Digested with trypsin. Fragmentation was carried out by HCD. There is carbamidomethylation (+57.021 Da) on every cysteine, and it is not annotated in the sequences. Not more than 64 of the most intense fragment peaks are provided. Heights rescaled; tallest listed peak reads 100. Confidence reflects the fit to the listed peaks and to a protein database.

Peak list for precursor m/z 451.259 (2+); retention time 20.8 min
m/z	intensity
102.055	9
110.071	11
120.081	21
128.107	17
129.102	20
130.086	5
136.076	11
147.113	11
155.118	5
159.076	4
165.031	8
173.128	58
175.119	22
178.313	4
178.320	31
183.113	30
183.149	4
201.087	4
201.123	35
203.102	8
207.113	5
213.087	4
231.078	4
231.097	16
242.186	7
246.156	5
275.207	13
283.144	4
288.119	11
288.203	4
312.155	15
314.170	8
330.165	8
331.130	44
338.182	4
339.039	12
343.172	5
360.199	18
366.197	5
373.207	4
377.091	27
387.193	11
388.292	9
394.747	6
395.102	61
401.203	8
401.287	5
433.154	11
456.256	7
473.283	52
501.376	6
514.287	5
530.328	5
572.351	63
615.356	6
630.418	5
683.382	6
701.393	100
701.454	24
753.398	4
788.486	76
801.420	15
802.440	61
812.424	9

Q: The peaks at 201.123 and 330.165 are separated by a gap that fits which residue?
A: The distance between the peaks is 129.042, which fits the residue mass of glutamate (E), 129.043.

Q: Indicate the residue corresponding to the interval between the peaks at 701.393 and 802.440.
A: Here the gap is 101.047, a match for threonine (T) with its residue mass of 101.048.

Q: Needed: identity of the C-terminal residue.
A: Arginine (R).

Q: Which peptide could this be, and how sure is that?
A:
1. VTEVLNAR - 0.99

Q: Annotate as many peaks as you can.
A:
ion	m/z
y6	701.393
y5	572.351
y7	802.440
a2	173.128
y4	473.283
b2	201.123
b2-H2O	183.113
y1	175.119
y3	360.199
internal TE	231.097
b3-H2O	312.155
imm. E	102.055
internal TE-CO	203.102
b3	330.165
y4-NH3	456.256
y6-H2O	683.382
y3-NH3	343.172
y2	246.156
internal TE-H2O	213.087

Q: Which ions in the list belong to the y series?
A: y1, y2, y3, y4, y5, y6 and y7.

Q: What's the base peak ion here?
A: At m/z 701.393: y6, corresponding to the last 6 residues (EVLNAR), charge 1+.

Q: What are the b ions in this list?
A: b2 and b3.

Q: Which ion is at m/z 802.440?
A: The signal at m/z 802.440 is annotated y7: the last 7 residues (TEVLNAR), charge 1+.